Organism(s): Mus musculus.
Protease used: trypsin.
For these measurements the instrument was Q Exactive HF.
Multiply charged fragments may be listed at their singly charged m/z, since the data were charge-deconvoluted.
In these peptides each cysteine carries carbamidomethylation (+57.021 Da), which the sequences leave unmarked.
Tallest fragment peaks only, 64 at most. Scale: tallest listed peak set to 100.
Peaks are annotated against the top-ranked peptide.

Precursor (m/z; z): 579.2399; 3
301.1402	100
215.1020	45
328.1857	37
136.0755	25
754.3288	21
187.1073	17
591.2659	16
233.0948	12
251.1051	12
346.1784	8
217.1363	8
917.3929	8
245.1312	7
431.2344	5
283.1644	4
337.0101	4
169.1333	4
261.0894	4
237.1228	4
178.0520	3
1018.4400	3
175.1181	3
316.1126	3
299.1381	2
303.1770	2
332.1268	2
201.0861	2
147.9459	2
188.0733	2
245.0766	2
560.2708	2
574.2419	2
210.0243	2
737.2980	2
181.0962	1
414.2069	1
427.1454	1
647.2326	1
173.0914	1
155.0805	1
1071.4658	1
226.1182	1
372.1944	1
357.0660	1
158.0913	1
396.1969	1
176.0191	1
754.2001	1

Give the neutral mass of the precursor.
Neutral mass = 3 × (m/z − 1.00728) = 1734.698 Da.

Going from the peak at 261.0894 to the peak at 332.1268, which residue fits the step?
With a residue mass of 71.0371, alanine (A) matches the gap of 71.0374.

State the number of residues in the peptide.
Residue count: 14.

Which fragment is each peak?
175.1181	y1
303.1770	y2
431.2344	y3
591.2659	y4
754.3288	y5
917.3929	y6
1018.4400	y7
261.0894	b2
332.1268	b3
647.2326	b6
158.0913	y1-NH3
414.2069	y3-NH3
574.2419	y4-NH3
737.2980	y5-NH3
1071.4658	y8-H2O
233.0948	a2
316.1126	AED internal
136.0755	immonium Y

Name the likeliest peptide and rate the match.
* MEAEDAATYYCQQR 0.99

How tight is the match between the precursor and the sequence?
Using the theoretical m/z of 579.2399, one obtains an error of +0.1 ppm.